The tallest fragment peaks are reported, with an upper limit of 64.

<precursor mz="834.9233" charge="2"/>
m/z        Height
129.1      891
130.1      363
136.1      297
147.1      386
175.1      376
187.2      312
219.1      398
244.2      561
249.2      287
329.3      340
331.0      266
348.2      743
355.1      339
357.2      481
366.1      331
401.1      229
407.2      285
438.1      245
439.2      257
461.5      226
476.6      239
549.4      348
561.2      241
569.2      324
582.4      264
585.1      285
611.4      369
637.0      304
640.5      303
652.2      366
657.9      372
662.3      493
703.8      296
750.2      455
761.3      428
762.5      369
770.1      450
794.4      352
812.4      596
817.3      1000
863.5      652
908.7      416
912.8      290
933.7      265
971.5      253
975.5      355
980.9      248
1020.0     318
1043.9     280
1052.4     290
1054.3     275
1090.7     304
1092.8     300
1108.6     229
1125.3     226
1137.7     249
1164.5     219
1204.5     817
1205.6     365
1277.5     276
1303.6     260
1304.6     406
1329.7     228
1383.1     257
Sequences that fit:
1) MSFVNDLTVTSNGRK (confidence 99%)
PTMs: none
Calculated mass: 1667.8301 Da
Error: +1.2 ppm
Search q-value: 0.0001
From protein: Adipocyte plasma membrane-associated protein (apmap.L, A0A1L8G7U4)
Residues: 198-212
Protein's organism: Xenopus laevis
Stretches of unproven order: M1-S2, L7-T8, S11-R14
Identified fragments: 147.1: y1 | 662.3: y6 | 761.3: y7 | 975.5: y9 | 1090.7: y10 | 1204.5: y11 | 1303.6: y12 | 652.2: y12++ | 219.1: b2 | 366.1: b3 | 1108.6: b10 | 129.1: y1-H2O | 348.2: b3-H2O | 561.2: y5 or b5-H2O | 1205.6: y11 isotope

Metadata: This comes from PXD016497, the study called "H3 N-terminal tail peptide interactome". The material is from Xenopus laevis. Recorded for this sample: material: egg extract; extract: biotinylated H3.3 N-terminal tail peptide pull-down, streptavidin beads. Enzyme used for proteolysis: trypsin. Instrument used: Orbitrap Fusion. Fragmentation used: HCD. Low-resolution MS/MS; allow 0.5 m/z on fragment masses.